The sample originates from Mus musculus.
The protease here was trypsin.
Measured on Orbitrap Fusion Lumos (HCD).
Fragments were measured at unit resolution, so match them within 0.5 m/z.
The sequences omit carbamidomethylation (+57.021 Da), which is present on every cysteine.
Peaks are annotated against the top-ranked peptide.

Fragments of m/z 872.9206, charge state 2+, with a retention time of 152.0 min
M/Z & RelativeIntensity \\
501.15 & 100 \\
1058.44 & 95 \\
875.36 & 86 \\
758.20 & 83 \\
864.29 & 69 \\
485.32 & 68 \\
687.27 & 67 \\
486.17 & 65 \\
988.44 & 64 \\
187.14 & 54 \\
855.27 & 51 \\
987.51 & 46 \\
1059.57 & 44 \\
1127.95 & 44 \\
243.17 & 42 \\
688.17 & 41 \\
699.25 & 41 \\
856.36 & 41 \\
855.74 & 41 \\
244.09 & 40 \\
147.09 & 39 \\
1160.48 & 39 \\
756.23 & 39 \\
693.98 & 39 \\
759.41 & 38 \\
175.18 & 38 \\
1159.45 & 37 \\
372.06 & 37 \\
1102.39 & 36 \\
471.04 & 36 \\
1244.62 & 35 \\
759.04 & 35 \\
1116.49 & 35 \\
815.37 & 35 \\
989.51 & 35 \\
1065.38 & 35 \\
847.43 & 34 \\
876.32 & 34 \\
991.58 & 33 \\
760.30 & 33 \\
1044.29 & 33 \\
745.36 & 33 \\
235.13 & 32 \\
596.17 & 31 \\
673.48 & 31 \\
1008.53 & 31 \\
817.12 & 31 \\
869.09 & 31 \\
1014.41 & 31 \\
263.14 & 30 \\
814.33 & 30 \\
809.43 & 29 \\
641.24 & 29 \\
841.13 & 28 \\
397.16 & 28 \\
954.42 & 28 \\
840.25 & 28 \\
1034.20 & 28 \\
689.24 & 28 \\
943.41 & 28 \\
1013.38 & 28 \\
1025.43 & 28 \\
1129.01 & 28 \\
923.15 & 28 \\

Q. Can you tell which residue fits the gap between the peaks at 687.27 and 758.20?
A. The peaks are 70.93 apart, matching alanine (A) with residue mass 71.04.

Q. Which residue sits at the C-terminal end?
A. The residue is lysine (K).

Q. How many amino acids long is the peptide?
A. It contains 16 residues.

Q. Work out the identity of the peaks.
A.
147.09  y1
372.06  b3
485.32  y5
501.15  b4
687.27  b5
758.20  b6
759.04  b6 M+1
987.51  y10
1058.44  y11
1059.57  y11 M+1
1244.62  y12

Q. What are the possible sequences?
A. [-17.0265]-QM[+15.9949]IEWALGGFQPSGPK (prob. 99%)

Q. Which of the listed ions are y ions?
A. y1, y5, y10, y11 and y12.

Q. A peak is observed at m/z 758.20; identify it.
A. The ion observed at m/z 758.20 is b6. It represents the first 6 residues (QMIEWA), charge 1+.

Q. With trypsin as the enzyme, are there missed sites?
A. It has none.

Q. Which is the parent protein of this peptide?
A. DNA (cytosine-5)-methyltransferase 3A (Dnmt3a, O88508), residues 401 to 416.